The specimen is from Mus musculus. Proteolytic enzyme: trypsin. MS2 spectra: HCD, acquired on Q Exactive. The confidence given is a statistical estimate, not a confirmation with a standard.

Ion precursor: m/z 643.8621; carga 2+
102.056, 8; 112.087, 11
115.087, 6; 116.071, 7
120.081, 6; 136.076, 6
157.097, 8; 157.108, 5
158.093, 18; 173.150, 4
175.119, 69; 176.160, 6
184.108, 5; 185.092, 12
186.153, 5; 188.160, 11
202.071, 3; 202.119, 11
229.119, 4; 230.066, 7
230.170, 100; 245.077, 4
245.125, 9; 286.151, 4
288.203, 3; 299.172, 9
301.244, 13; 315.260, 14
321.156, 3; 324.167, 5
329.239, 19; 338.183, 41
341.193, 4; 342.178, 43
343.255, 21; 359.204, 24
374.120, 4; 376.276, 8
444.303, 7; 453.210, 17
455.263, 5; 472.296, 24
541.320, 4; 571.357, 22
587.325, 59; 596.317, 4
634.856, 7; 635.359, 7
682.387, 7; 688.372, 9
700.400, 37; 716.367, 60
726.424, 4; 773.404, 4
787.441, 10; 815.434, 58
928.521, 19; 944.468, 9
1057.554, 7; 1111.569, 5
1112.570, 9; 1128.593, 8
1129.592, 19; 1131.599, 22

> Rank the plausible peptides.
[+229.1629]-LEDEVLPSR (99%)

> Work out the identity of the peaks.
| m/z | ion |
|---|---|
| 175.119 | y1+ |
| 359.204 | y3+ |
| 571.357 | y5+ |
| 700.400 | y6+ |
| 944.468 | y8+ |
| 343.255 | b1+ |
| 472.296 | b2+ |
| 587.325 | b3+ |
| 716.367 | b4+ |
| 815.434 | b5+ |
| 928.521 | b6+ |
| 157.108 | y1-H2O+ |
| 158.093 | y1-NH3+ |
| 245.125 | y2-NH3+ |
| 341.193 | y3-H2O+ |
| 342.178 | y3-NH3+ |
| 455.263 | y4-NH3+ |
| 682.387 | y6-H2O+ |
| 315.260 | a1+ |
| 444.303 | a2+ |
| 688.372 | a4+ |
| 787.441 | a5+ |
| 634.856 | parent-H2O++ |
| 157.097 | internal PS-CO |
| 185.092 | internal PS |
| 229.119 | internal EV |
| 245.077 | internal ED |
| 374.120 | internal EDE |
| 102.056 | Imm-E |
| 112.087 | Imm-R-NH3 |
| 230.170 | intact tag |
| 635.359 | parent-H2O++ iso1 |

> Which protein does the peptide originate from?
Ankyrin repeat and LEM domain-containing protein 2 (Ankle2, Q6P1H6), residues 770 to 778.

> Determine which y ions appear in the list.
y1, y3, y5, y6 and y8.

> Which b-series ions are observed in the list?
b1, b2, b3, b4, b5 and b6.